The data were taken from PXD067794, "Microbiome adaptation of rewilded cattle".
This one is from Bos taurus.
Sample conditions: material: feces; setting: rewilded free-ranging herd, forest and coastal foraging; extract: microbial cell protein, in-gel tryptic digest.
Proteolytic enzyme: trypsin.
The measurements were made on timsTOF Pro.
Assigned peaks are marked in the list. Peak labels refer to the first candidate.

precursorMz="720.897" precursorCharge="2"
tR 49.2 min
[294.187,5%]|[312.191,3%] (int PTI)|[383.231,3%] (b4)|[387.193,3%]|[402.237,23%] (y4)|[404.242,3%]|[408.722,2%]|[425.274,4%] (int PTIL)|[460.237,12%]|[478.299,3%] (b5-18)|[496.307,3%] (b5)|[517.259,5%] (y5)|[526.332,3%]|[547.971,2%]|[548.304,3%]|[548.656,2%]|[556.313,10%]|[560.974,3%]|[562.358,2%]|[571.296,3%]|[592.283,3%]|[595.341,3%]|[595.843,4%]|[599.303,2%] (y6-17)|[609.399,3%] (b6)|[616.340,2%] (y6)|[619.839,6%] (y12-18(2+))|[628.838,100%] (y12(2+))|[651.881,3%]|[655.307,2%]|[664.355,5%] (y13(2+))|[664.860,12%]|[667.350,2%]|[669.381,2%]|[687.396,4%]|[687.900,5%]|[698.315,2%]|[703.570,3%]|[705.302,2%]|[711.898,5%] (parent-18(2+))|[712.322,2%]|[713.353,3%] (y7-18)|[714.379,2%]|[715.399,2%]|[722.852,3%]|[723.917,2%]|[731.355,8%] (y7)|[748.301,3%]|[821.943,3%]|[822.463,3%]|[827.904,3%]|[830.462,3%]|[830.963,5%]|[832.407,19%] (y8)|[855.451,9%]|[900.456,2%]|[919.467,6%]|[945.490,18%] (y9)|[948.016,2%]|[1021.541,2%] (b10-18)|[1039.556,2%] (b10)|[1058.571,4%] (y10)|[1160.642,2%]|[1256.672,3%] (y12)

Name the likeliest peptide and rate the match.
IAPTILTDVDPGTK (99%)

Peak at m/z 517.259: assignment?
At m/z 517.259: y5, corresponding to the last 5 residues (DPGTK), charge 1+.